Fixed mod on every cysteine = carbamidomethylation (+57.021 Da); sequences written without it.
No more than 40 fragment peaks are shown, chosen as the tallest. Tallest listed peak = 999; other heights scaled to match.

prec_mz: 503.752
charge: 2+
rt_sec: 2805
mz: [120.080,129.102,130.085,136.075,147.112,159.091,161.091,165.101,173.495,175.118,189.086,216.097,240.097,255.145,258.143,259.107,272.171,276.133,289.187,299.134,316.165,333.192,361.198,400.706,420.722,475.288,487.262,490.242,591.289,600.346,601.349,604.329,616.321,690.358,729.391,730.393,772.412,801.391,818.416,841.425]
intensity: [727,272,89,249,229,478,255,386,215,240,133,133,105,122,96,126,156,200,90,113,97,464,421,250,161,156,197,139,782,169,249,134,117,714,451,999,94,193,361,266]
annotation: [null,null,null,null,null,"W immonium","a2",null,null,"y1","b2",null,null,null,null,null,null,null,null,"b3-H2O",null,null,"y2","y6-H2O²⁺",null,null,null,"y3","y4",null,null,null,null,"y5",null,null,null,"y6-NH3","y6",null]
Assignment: TSQVTEWR
Certainty: 0.99
Matched intensity: 38%; Bond coverage: 6 of 7; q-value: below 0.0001; From protein: Sorting nexin-8 (Snx8, Q8CFD4); Protein positions: 35-42; Species: Mus musculus; Measured neutral mass: 1005.489 Da; Order not shown by the fragments: T1-S2

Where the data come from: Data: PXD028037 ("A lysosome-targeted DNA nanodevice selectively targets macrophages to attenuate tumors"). Sample origin: Mus musculus. The proteins underwent trypsin digestion. Instrument: Orbitrap Fusion Lumos; fragmentation: HCD.